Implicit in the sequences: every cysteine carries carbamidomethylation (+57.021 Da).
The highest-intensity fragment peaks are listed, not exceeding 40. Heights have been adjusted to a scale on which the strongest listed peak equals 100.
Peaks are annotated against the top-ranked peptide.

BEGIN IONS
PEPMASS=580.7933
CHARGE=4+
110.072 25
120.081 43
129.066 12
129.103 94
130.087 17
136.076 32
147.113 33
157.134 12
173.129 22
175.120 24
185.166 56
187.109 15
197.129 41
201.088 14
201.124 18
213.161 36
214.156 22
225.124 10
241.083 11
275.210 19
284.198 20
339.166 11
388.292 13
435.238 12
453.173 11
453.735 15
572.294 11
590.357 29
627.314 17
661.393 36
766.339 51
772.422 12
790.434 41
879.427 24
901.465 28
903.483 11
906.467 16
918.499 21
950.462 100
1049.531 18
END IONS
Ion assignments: 129.103 is y(1)-H2O; 130.087 is y(1)-NH3; 147.113 is y(1); 214.156 is a(2); 225.124 is b(2)-NH3; 275.210 is y(2); 339.166 is b(3)-NH3; 388.292 is y(3); 590.357 is y(5); 627.314 is b(12)-H2O^2+; 661.393 is y(6); 772.422 is y(7)-H2O; 790.434 is y(7); 901.465 is y(8)-NH3; 918.499 is y(8); 1049.531 is y(9)
Candidate: QLNQTTGKAEEAMQEASDLKK
Chance of being right: 90%
Close rivals: -
Modified residues: none
Formula: C95H162N28O37S
Calculated mass: 2319.1376 Da
Mass error: +2.8 ppm
Share of listed intensity explained: 40%
Bonds covered: 8 of 20
Protein match: Isoform 3 of Dystonin (DST, Q03001-3)
Species: Homo sapiens

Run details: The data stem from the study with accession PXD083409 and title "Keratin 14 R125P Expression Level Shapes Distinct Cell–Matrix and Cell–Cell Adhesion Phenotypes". The sample analysed here came from Homo sapiens. Sample conditions: material: integrin adhesion complexes from keratinocytes; time: 72 h culture; extract: DTBP-crosslinked integrin adhesion complex isolation, in-gel trypsin digestion. The proteins were cleaved with trypsin. The instrument was Q Exactive HF.